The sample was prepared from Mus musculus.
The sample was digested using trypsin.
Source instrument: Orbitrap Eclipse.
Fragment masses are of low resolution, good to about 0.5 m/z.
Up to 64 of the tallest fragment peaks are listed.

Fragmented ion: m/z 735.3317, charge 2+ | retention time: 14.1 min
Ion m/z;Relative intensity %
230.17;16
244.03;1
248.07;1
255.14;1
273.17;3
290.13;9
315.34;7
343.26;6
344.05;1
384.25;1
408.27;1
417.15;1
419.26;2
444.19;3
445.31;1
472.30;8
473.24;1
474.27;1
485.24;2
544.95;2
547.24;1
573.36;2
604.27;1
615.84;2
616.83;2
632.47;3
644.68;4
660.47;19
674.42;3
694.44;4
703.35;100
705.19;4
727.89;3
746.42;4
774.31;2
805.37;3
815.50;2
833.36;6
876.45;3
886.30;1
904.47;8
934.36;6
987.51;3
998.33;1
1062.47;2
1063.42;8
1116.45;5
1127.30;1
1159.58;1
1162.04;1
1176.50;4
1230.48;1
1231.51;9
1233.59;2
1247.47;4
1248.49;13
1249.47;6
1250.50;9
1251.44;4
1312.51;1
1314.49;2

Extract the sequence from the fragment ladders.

The 2+ precursor at m/z 735.3317 corresponds to a neutral mass of 1468.649 Da.

With a proton (1.007) as the starting point, the b ladder from the N-terminus reads:
b1 343.26: +342.25 = L/I with the terminal +229.16
b2 472.30: +129.04 = E
b3 632.47: +160.17 = C(+57.02)
b? 746.42: +113.95 = a mass that would fit N, or G + G
b? 833.36: +86.94 = S
b? 904.47: +71.11 = A
Subtracting water and the last b ion from MH+: 547.18 = a gap, not read here

These steps get as far as [+229.1629]-LEC[+57.0215]<gap 113.95>SA<gap 547.18>, leaving the gaps open. L = Leu or Ile.

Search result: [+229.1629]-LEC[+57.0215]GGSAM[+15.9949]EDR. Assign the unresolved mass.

Gap 113.95 -> GG (114.043)
Gap 547.18 -> M[+15.9949]EDR (547.206)
Its calculated mass is 1468.649 Da, and the precursor gives 1468.649.

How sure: firm, 99%
Identified fragments: 273.17 -> y2-NH3+ | 290.13 -> y2+ | 315.34 -> a1+ | 343.26 -> b1+ | 444.19 -> a2+ | 472.30 -> b2+ | 473.24 -> b2+ isotope | 632.47 -> b3+ | 746.42 -> b5+ | 805.37 -> a6+ | 833.36 -> b6+ | 876.45 -> a7+ | 904.47 -> b7+